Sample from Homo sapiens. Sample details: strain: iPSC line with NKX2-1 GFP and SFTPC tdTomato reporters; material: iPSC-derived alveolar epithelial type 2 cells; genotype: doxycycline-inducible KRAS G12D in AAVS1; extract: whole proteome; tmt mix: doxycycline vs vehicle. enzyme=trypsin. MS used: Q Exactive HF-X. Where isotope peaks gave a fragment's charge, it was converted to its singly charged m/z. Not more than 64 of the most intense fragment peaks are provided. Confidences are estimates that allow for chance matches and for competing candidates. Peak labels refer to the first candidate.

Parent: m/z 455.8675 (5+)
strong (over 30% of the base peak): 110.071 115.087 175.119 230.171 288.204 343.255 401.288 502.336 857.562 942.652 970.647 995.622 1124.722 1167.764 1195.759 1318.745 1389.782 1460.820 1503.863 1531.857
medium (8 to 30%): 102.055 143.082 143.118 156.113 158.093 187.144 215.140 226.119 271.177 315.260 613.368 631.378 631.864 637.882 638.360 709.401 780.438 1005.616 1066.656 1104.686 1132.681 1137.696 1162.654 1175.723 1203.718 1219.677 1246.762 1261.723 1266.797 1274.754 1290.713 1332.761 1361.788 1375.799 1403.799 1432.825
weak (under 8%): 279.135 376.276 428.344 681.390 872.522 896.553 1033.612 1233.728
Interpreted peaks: [(175.119, "y1 +R"), (288.204, "y2 +L"), (401.288, "y3 +L"), (502.336, "y4 +T"), (631.378, "y5 +E"), (872.522, "y8 +GAL"), (143.082, "b2 +AA"), (780.438, "b8"), (1137.696, "b9 +K[TMT6plex]"), (1274.754, "b10 +H"), (637.882, "b10 2+"), (1403.799, "b11 +E"), (1460.820, "b12 +G"), (1531.857, "b13 +A"), (158.093, "y1-NH3"), (271.177, "y2-NH3"), (613.368, "y5-H2O"), (115.087, "a2"), (1246.762, "a10"), (1375.799, "a11"), (1432.825, "a12"), (1503.863, "a13"), (681.390, "internal-K[TMT6plex]HEG"), (102.055, "immonium E"), (110.071, "immonium H"), (230.171, "cleaved tag")]
Best candidate: AAVGRPLDK[TMT6plex]HEGALETLLR, probability 0.99
Precursor mass error: +0.0 ppm
Explained intensity: 46%
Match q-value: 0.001
Precursor neutral mass: 2274.301 Da
Residues whose order the peaks leave open: V3-D8